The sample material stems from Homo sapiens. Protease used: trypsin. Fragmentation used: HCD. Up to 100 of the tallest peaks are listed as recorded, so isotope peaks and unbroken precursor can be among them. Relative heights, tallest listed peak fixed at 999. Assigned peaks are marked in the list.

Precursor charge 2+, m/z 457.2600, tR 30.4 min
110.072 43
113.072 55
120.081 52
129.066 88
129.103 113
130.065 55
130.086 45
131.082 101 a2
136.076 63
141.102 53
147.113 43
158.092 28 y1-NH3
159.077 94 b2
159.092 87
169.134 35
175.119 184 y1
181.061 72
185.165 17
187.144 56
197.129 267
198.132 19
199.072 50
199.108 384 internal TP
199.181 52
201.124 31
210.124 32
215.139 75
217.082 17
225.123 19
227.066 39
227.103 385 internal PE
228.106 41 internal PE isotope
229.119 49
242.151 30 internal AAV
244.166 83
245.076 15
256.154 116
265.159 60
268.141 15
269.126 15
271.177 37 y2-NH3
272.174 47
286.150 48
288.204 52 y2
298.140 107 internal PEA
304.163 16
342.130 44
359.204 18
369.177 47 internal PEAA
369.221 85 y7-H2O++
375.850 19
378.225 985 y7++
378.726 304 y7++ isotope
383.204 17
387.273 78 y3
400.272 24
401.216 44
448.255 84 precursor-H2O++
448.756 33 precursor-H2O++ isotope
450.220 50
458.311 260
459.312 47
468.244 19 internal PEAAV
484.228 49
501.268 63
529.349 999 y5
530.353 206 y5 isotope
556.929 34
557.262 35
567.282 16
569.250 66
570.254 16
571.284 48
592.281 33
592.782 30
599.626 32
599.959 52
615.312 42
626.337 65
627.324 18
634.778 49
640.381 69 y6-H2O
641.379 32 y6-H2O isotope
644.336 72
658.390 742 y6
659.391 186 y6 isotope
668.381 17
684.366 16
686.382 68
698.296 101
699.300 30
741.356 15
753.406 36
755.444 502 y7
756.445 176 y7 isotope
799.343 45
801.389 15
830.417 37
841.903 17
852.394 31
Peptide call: GTPEAAVLR, confident, 99%
Modifications: none; Calculated monoisotopic mass: 912.5029 Da; Matched intensity: 62%; Cleavages seen: 6 of 8; Source protein: Protein kintoun (DNAAF2, Q9NVR5); Organism: Homo sapiens; Precursor neutral mass: 912.505 Da